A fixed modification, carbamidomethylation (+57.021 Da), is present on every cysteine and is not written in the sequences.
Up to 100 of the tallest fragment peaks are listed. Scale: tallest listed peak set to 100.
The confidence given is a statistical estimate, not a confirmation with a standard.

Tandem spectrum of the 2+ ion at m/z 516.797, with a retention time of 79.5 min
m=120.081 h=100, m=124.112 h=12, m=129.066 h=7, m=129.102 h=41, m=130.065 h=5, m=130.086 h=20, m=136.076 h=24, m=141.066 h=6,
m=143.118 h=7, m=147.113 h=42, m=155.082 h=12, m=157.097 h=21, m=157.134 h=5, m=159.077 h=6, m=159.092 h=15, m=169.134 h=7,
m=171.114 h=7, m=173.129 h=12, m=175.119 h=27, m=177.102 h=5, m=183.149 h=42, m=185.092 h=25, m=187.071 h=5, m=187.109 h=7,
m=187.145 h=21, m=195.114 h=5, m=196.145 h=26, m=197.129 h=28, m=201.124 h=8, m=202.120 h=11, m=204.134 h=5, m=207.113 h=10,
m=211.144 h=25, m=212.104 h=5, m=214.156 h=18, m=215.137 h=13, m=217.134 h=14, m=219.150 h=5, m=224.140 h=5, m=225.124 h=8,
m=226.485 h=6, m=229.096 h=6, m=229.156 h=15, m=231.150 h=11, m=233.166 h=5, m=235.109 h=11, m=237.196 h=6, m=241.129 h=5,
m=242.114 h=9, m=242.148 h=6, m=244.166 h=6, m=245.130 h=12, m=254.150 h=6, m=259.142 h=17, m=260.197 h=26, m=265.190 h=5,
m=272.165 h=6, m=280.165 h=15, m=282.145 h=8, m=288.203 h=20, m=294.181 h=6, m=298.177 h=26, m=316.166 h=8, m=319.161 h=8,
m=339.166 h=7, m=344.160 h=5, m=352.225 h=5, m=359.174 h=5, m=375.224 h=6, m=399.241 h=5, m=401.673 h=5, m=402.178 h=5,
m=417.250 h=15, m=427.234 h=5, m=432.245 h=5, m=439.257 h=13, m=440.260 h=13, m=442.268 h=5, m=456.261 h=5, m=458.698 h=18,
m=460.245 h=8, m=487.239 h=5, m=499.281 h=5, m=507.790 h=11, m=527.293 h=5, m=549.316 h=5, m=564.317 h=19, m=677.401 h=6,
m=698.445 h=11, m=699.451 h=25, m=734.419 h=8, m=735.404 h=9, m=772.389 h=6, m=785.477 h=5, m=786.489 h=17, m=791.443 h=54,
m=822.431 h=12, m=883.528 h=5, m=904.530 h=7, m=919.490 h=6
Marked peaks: y1 (175.119), y2 (288.203), y3 (417.250), y4 (564.317), y5 (677.401), y6 (734.419), y7 (791.443), y8 (904.530), b2 (242.148), y3-H2O (399.241), b2-H2O (224.140), b2-NH3 (225.124), b3-NH3 (282.145), b4-NH3 (339.166), a2 (214.156), precursor-H2O++ (507.790), immonium F (120.081)
Candidates:
1. QLGGLFELR (prob. 50%)
2. QLGGIFELR (prob. 50%)
I/L variants: identical fragment masses.
Observed mass: 1031.579 Da

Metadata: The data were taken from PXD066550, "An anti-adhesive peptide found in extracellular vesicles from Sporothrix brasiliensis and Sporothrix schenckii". Source organism: Sporothrix sp. Protease used: trypsin. Mass spectrometer: Orbitrap Exploris 480. Fragmentation method: HCD.